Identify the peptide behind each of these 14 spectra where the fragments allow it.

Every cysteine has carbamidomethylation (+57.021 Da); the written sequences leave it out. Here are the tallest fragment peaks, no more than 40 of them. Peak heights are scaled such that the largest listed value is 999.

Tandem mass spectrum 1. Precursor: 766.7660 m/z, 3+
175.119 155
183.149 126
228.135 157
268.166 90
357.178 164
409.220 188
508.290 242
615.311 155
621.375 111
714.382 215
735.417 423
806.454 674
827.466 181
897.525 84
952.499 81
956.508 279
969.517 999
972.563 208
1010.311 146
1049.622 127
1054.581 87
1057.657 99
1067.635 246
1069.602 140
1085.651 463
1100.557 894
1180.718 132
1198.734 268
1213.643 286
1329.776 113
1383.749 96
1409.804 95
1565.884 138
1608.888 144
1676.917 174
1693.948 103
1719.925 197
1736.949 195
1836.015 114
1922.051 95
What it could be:
1. QKHPTIPIGLLMYANLVFSR, confident
Mass error: +1.9 ppm | Matched intensity: 68% | Cleavages seen: 11 of 19 | Precursor neutral mass: 2297.276 Da | Stretches of unproven order: Q1-I8, F18-S19
Fragment annotation:
- 969.517: y8+
- 1100.557: y9+
- 806.454: y7+
- 1085.651: b10+
- 735.417: y6+
- 1213.643: y10+
- 1198.734: b11+
- 1067.635: b10-H2O+
- 508.290: y4+
- 972.563: b9+
- 409.220: y3+
- 228.135: internal-NL
- 175.119: y1+
- 1180.718: b11-H2O+
- 1329.776: b12+
- 621.375: y5+
- 1057.657: a10+
- 1383.749: y12+
- 268.166: internal-PIG
- 897.525: b8-H2O+
- 952.499: y8-NH3+

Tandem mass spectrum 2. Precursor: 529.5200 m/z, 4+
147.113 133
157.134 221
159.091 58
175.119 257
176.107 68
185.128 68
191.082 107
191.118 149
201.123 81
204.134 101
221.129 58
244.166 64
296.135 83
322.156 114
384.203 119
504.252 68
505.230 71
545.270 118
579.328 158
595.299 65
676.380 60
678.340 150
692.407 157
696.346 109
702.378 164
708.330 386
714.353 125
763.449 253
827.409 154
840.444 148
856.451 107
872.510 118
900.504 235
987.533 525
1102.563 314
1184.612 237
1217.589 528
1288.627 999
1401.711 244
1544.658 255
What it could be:
1. VFHAGTTLADDDRVLTNGGR, fairly confident
Mass error: +0.2 ppm | Matched intensity: 51% | Cleavages seen: 9 of 19 | Precursor neutral mass: 2114.051 Da | Stretches of unproven order: V1-H3, A4-T7, R13-L15, T16-G19
Fragment annotation:
- 1288.627: y12+
- 1217.589: y11+
- 987.533: y9+
- 1102.563: y10+
- 175.119: y1+
- 1401.711: y13+
- 157.134: internal-LA-CO
- 714.353: b7+
- 384.203: b3+
- 872.510: y8+
- 696.346: b7-H2O+
- 185.128: internal-LA
- 504.252: y5+
- 595.299: b6-H2O+

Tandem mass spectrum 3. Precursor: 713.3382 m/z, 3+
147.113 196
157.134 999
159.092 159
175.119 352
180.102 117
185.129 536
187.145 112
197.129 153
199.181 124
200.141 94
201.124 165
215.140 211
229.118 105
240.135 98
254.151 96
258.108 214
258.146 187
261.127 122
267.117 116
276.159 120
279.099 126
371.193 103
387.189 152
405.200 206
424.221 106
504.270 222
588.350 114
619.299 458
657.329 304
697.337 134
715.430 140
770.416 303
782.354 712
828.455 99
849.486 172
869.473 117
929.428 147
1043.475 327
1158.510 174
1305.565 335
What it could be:
1. ALSSTLLM[+15.9949]FDNFYDVEEK, confident
Mass error: +0.1 ppm | Matched intensity: 67% | Cleavages seen: 11 of 17 | Precursor neutral mass: 2136.993 Da | Stretches of unproven order: A1-L2, S3-M8
Fragment annotation:
- 157.134: a2+
- 782.354: y6+
- 185.129: b2+
- 619.299: y5+
- 1305.565: y10+
- 1043.475: y8+
- 504.270: y4+
- 215.140: internal-TL
- 405.200: y3+
- 147.113: y1+
- 258.146: y2-H2O+
- 1158.510: y9+
- 201.124: internal-LS
- 197.129: internal-TL-H2O
- 387.189: y3-H2O+
- 929.428: y7+
- 279.099: internal-YD
- 261.127: internal-LM[+15.9949]
- 276.159: y2+
- 187.145: internal-TL-CO
- 229.118: internal-VE
- 254.151: b3-H2O+

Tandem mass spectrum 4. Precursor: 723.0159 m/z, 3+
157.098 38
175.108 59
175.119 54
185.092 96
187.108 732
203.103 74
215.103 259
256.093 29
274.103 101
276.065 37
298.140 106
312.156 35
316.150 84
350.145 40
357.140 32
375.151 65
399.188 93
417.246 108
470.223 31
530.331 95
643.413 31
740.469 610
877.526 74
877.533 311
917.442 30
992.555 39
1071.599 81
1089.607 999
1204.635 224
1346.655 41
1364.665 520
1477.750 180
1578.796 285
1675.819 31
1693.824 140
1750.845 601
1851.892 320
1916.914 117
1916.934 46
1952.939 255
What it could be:
1. DVTTGDTLCDPDHPIILER, confident
Mass error: -0.2 ppm | Matched intensity: 91% | Cleavages seen: 16 of 18 | Precursor neutral mass: 2166.026 Da | Stretches of unproven order: D1-V2, L17-E18
Fragment annotation:
- 1089.607: y9+
- 187.108: a2+
- 740.469: y6+
- 1750.845: y15+
- 1364.665: y11+
- 1851.892: y16+
- 1578.796: y13+
- 215.103: b2+
- 1952.939: y17+
- 1204.635: y10+
- 1477.750: y12+
- 1693.824: y14+
- 417.246: y3+
- 298.140: b3-H2O+
- 274.103: internal-TGD
- 185.092: internal-TT-H2O
- 530.331: y4+
- 399.188: b4-H2O+
- 316.150: b3+
- 1071.599: y9-H2O+
- 203.103: internal-TT
- 877.526: y7+
- 375.151: internal-TTGD
- 175.108: internal-TT-CO
- 175.119: y1+
- 1346.655: y11-H2O+
- 350.145: internal-PDH
- 992.555: y8+
- 276.065: internal-CD
- 1675.819: y14-H2O+
- 643.413: y5+
- 917.442: y16-H2O++
- 256.093: internal-TGD-H2O

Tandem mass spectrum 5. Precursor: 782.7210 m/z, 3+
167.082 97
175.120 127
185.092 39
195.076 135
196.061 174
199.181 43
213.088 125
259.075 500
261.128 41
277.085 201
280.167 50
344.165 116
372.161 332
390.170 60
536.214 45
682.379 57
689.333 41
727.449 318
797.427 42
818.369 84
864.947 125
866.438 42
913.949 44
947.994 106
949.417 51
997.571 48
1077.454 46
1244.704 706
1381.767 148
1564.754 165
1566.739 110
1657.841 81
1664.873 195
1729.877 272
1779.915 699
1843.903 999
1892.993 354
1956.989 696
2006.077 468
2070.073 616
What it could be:
1. EM[+15.9949]LLDAM[+15.9949]EHPEKYPQLTIR, confident
Mass error: +0.7 ppm | Matched intensity: 80% | Cleavages seen: 9 of 18 | Precursor neutral mass: 2345.141 Da | Stretches of unproven order: E1-M2, M7-E8, P10-Y13, P14-I18
Fragment annotation:
- 1843.903: y15+
- 1244.704: y10+
- 1779.915: y15-CH4SO+
- 1956.989: y16+
- 2070.073: y17+
- 259.075: b2-H2O+
- 2006.077: y17-CH4SO+
- 1892.993: y16-CH4SO+
- 372.161: b3-H2O+
- 727.449: y6+
- 277.085: b2+
- 1664.873: y14-CH4SO+
- 1381.767: y11+
- 175.120: y1+
- 864.947: y14++
- 213.088: b2-CH4SO+
- 1657.841: y13+
- 390.170: b3+
- 682.379: y11-H2O++
- 913.949: y15-NH3++
- 261.128: internal-M[+15.9949]L

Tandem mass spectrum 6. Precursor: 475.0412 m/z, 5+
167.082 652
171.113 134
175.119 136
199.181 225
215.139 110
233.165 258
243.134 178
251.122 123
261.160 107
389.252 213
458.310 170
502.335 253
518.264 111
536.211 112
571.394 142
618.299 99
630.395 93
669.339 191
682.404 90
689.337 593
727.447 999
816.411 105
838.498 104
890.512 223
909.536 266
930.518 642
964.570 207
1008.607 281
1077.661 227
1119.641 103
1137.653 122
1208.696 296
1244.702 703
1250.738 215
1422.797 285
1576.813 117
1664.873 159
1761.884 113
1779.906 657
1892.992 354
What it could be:
1. IMYALADEQTGCRFSVALGLR, tentative
Precursor neutral mass: 2370.170 Da
Fragment annotation:
- 1779.906: y16+
- 1892.992: y17+
- 458.310: y4+
- 175.119: y1+
- 1576.813: y14-NH3+
- 1761.884: y16-H2O+

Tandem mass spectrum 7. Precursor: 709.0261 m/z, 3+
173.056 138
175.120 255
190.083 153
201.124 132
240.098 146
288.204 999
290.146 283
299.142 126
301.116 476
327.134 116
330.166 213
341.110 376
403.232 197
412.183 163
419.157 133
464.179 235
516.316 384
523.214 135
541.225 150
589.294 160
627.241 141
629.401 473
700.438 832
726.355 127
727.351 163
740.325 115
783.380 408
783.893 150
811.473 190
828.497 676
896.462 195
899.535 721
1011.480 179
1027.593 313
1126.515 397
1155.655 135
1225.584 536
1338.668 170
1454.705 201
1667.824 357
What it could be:
1. DGQYYLTEQQAQAILDLR, confident
Mass error: +3.6 ppm | Matched intensity: 57% | Cleavages seen: 15 of 17 | Precursor neutral mass: 2124.056 Da | Stretches of unproven order: D1-G2, T7-E8
Fragment annotation:
- 288.204: y2+
- 700.438: y6+
- 899.535: y8+
- 828.497: y7+
- 301.116: b3+
- 629.401: y5+
- 516.316: y4+
- 1027.593: y9+
- 175.120: y1+
- 464.179: b4+
- 403.232: y3+
- 811.473: y7-NH3+
- 627.241: b5+
- 173.056: b2+
- 1155.655: y10+
- 299.142: internal-YY-CO
- 327.134: internal-YY
- 740.325: b6+

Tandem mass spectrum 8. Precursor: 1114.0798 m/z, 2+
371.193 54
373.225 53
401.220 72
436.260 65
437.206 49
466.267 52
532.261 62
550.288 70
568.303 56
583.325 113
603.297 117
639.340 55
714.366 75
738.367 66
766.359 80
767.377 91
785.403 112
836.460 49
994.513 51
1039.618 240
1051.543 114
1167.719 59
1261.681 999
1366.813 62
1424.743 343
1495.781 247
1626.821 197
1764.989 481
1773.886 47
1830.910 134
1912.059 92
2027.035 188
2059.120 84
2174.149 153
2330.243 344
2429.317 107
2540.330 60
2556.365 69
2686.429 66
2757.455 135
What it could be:
1. SLPVGFMAYPISQAADITAFK, confident
Mass error: +2.5 ppm | Matched intensity: 55% | Cleavages seen: 10 of 20 | Precursor neutral mass: 2226.145 Da | Stretches of unproven order: S1-L2, P3-V4, P10-I11, S12-Q13, A14-I17, T18-K21
Fragment annotation:
- 1261.681: y12+
- 1424.743: y13+
- 1495.781: y14+
- 1626.821: y15+
- 2027.035: y19+
- 1830.910: y17+
- 603.297: internal-PVGFMA
- 1051.543: y10+
- 583.325: b6-H2O+
- 785.403: b8-H2O+
- 714.366: b7-H2O+
- 401.220: internal-PVGF
- 436.260: b5-H2O+
- 532.261: internal-PVGFM
- 371.193: internal-AADI
- 466.267: y4+
- 836.460: y8+
- 1773.886: y16+

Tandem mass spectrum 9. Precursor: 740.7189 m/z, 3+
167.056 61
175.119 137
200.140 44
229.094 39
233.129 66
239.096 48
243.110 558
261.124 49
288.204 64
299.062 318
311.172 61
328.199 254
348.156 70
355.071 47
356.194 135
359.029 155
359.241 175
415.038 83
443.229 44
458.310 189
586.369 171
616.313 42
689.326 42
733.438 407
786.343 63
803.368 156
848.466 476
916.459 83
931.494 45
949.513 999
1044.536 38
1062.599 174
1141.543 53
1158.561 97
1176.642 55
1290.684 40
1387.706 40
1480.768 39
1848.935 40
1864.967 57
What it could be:
1. AGNLPYSLNNNLTDFQVAIR, confident
Mass error: +0.6 ppm | Matched intensity: 77% | Cleavages seen: 14 of 19 | Precursor neutral mass: 2219.135 Da | Stretches of unproven order: A1-N3, P5-Y6, S7-N9
Fragment annotation:
- 949.513: y8+
- 243.110: b3+
- 848.466: y7+
- 733.438: y6+
- 328.199: a4+
- 458.310: y4+
- 359.241: y3+
- 1062.599: y9+
- 586.369: y5+
- 175.119: y1+
- 356.194: b4+
- 1158.561: b11+
- 348.156: internal-PYS
- 233.129: internal-PY-CO
- 288.204: y2+
- 1864.967: y16+
- 1176.642: y10+
- 261.124: internal-PY
- 931.494: y8-H2O+
- 443.229: internal-NNLT
- 689.326: internal-PYSLNN
- 616.313: b6+
- 1387.706: y12-NH3+
- 1290.684: y11+
- 229.094: internal-NN

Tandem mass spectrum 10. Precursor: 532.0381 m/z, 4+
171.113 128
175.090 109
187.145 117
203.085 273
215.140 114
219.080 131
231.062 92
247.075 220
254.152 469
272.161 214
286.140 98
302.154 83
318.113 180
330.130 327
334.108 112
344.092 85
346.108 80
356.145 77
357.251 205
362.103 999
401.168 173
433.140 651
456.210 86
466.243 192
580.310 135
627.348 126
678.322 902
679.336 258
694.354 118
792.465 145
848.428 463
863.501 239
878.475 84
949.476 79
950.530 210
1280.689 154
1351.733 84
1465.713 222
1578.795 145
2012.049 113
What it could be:
1. LLREDFAGYRDELIVSTK, fairly confident
Mass error: +0.8 ppm | Matched intensity: 10% | Cleavages seen: 6 of 17 | Precursor neutral mass: 2124.123 Da | Stretches of unproven order: L2-D5, G8-E12, I14-K18
Fragment annotation:
- 1465.713: b12+
- 1280.689: y11+
- 1578.795: b13+
- 627.348: b5+
- 2012.049: y17+
- 1351.733: y12+

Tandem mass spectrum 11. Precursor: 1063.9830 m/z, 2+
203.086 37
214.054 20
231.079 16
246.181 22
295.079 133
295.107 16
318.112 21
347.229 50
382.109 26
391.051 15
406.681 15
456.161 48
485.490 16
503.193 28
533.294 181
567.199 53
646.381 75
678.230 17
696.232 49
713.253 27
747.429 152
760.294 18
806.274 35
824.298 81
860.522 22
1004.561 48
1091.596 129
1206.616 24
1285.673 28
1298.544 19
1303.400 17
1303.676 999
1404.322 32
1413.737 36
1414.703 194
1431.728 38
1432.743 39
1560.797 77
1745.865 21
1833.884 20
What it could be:
1. M[+15.9949]M[+15.9949]SGQEQPDSGSITLGETVK, confident
Mass error: +0.3 ppm | Matched intensity: 90% | Cleavages seen: 14 of 19 | Precursor neutral mass: 2125.951 Da | Stretches of unproven order: G4-Q5, G11-S12, G16-E17, V19-K20
Fragment annotation:
- 1303.676: y13+
- 1414.703: y14-NH3+
- 533.294: y5+
- 747.429: y7+
- 295.079: b2+
- 1091.596: y11+
- 824.298: b7+
- 1560.797: y15+
- 646.381: y6+
- 567.199: b5+
- 347.229: y3+
- 696.232: b6+
- 1004.561: y10+
- 1432.743: y14+ isotope
- 1431.728: y14+
- 1413.737: y14-H2O+
- 806.274: b7-H2O+
- 1285.673: y13-H2O+
- 503.193: b5-CH4SO+
- 382.109: b3+
- 1206.616: y12+
- 860.522: y8+
- 246.181: y2+
- 1745.865: y17+
- 318.112: b3-CH4SO+
- 760.294: b7-CH4SO+
- 678.230: b6-H2O+
- 231.079: b2-CH4SO+

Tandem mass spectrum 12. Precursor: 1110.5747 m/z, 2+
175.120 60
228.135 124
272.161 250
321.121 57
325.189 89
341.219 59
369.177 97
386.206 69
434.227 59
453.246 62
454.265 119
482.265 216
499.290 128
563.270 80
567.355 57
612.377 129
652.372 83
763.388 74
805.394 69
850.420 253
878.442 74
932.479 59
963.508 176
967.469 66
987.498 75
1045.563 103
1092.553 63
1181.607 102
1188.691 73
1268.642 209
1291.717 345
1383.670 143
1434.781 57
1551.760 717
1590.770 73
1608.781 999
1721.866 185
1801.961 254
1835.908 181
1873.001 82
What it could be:
1. TGIINLGPADSAFLSTVEESAK, confident
Mass error: +1.2 ppm | Matched intensity: 69% | Cleavages seen: 13 of 21 | Precursor neutral mass: 2219.135 Da | Stretches of unproven order: T1-I3, P8-A9, A12-F13, T16-V17, E19-K22
Fragment annotation:
- 1608.781: y16+
- 1551.760: y15+
- 850.420: y8+
- 272.161: b3+
- 482.265: b5-NH3+
- 1268.642: y12+
- 1721.866: y17+
- 1835.908: y18+
- 963.508: y9+
- 1383.670: y13+
- 612.377: b6+
- 499.290: b5+
- 228.135: internal-IN
- 1181.607: y11+
- 652.372: b7-NH3+
- 563.270: y5+
- 763.388: y7+
- 1590.770: y16-H2O+
- 341.219: internal-IIN
- 434.227: y4+

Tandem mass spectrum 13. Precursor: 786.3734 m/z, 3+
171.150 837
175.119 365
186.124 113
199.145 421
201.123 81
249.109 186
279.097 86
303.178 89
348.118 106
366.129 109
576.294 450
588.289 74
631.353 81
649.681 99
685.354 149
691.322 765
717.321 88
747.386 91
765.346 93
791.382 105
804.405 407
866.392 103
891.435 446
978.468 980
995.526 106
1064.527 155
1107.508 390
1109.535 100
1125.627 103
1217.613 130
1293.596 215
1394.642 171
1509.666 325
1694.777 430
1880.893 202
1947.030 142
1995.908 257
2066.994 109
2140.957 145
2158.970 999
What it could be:
1. VVYDSVGKDTWESSLDCLQR, confident
Mass error: -0.9 ppm | Matched intensity: 83% | Cleavages seen: 15 of 19 | Precursor neutral mass: 2356.098 Da | Stretches of unproven order: S5-V6, G7-K8, C17-L18
Fragment annotation:
- 2158.970: y18+
- 978.468: y8+
- 171.150: a2+
- 691.322: y5+
- 576.294: y4+
- 891.435: y7+
- 1694.777: y14+
- 199.145: b2+
- 804.405: y6+
- 1107.508: y9+
- 175.119: y1+
- 1509.666: y12+
- 1995.908: y17+
- 1293.596: y10+
- 1880.893: y16+
- 1394.642: y11+
- 1064.527: b10+
- 2140.957: y18-H2O+
- 186.124: internal-GK
- 366.129: internal-YDS
- 348.118: internal-YDS-H2O
- 303.178: y2+
- 279.097: internal-YD
- 201.123: internal-SL

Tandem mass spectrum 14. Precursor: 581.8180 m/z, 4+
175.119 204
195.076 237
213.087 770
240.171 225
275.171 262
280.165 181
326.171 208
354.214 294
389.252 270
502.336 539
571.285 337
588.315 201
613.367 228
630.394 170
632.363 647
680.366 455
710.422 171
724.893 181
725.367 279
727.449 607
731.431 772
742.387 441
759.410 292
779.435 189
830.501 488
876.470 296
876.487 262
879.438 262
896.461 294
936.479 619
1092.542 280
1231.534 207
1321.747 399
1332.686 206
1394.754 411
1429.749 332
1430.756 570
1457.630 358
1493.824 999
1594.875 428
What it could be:
1. QLEKDDIKHIEVPVEYIAGK, tentative
Precursor neutral mass: 2323.243 Da
Fragment annotation:
- 680.366: y6+
- 275.171: y3+
- 876.487: y8+
- 1332.686: b11-NH3+
- 779.435: y7+
- 724.893: b12++

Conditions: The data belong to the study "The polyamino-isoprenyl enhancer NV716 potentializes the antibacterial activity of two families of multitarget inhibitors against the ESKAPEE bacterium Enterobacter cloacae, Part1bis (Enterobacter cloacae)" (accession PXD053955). This sample is of Enterobacter cloacae origin. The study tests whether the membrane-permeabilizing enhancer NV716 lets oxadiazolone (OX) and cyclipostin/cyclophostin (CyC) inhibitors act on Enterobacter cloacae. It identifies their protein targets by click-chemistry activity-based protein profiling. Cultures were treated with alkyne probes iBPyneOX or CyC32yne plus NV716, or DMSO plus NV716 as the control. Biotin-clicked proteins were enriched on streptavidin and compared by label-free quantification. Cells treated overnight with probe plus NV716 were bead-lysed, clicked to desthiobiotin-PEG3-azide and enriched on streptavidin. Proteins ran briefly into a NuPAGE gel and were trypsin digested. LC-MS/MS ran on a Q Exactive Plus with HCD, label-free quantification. Proteins were subjected to digestion with trypsin. MS instrument: Q Exactive Plus. Peaks come from MaxQuant's processed lists, in which most multiply charged fragments are given as 1+.